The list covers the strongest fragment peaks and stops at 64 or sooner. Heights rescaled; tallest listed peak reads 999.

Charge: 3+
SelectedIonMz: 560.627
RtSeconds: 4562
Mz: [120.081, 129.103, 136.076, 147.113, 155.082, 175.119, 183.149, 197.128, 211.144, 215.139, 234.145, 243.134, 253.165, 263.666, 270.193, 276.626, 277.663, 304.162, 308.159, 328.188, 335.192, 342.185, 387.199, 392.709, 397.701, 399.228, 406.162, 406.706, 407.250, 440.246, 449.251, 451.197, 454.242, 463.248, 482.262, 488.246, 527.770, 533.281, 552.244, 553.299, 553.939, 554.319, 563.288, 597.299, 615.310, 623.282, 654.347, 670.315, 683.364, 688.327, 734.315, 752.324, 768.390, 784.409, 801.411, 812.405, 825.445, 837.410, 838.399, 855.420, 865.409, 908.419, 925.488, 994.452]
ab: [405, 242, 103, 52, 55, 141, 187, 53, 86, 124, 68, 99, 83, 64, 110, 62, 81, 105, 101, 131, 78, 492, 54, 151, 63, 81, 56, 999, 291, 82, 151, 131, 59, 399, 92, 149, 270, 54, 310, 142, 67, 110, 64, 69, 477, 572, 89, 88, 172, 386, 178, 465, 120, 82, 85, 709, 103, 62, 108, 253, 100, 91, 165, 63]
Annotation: 147.11 y1, 234.15 y2, 335.19 y3, 482.26 y4, 553.30 y5, 654.35 y6, 768.39 y7, 855.42 y8, 533.28 y10^2+, 615.31 b6, 308.16 b6^2+, 825.45 b8, 129.10 y1-H2O, 837.41 y8-H2O, 838.40 y8-NH3, 597.30 b6-H2O, 120.08 imm(F)
Suggested sequence: KTEQAGPISNTAFTSK (near certain, 99%)
PTMs: none | Elemental formula: C72H118N20O26 | Cleavages seen: 9 of 15 | Protein: Muscle-specific protein 300 kDa, isoform G (Msp300, M9MRJ4) | Species: Drosophila melanogaster
Apparently also in the isolation window: LRHFEELEATM[Oxidation]ER (3+, m/z 559.61): 175.12 y1, 270.19 b2, 304.16 y2, 407.25 b3, 451.20 y3, 552.24 y4, 554.32 b4, 623.28 y5, 683.36 b5, 752.32 y6, 812.41 b6, 865.41 y7, 925.49 b7, 994.45 y8

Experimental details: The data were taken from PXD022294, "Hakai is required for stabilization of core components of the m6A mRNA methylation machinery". Sample from Drosophila melanogaster. Sample details: strain: S2R+; material: cells; genotype: control knockdown (lacZ dsRNA). For digestion, trypsin was used. The mass spectrometer used was Q Exactive Plus, with HCD as the fragmentation method.